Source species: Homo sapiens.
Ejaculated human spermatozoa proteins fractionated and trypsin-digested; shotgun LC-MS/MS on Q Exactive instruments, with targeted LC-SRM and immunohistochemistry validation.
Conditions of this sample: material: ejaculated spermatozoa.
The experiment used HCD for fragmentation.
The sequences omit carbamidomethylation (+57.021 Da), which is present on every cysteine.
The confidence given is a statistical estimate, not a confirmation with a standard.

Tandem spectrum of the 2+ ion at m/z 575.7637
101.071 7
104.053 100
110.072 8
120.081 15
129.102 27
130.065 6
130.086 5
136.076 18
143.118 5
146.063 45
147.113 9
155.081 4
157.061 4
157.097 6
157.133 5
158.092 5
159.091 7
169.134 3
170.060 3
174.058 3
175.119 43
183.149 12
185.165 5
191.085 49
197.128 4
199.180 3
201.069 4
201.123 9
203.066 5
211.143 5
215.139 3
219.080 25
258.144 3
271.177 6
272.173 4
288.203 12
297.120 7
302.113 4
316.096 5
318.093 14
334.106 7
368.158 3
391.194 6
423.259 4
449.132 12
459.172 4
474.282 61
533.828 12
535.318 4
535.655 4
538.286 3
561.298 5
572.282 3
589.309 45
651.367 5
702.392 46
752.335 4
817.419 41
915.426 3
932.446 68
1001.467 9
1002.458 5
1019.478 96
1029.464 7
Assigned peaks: 175.119 [y1] | 288.203 [y2] | 474.282 [y3] | 589.309 [y4] | 702.392 [y5] | 817.419 [y6] | 932.446 [y7] | 1019.478 [y8] | 219.080 [b2] | 334.106 [b3] | 449.132 [b4] | 158.092 [y1-NH3] | 271.177 [y2-NH3] | 572.282 [y4-NH3] | 915.426 [y7-NH3] | 1001.467 [y8-H2O] | 1002.458 [y8-NH3] | 201.069 [b2-H2O] | 316.096 [b3-H2O] | 191.085 [a2] | 203.066 [int(SD)] | 302.113 [int(DW)] | 318.093 [int(SDD)] | 459.172 [int(DDID)] | 104.053 [immonium M] | 159.091 [immonium W]
Sequence: MSDDIDWLR
ID confidence: confident, 99%
Chemical formula: C49H75N13O17S; Matched intensity: 70%; Bonds covered: 8 of 8; Source protein: A-kinase anchor protein 4 (AKAP4, Q5JQC9); Position in protein: 10-18; Taxon: Homo sapiens; Observed mass: 1149.513 Da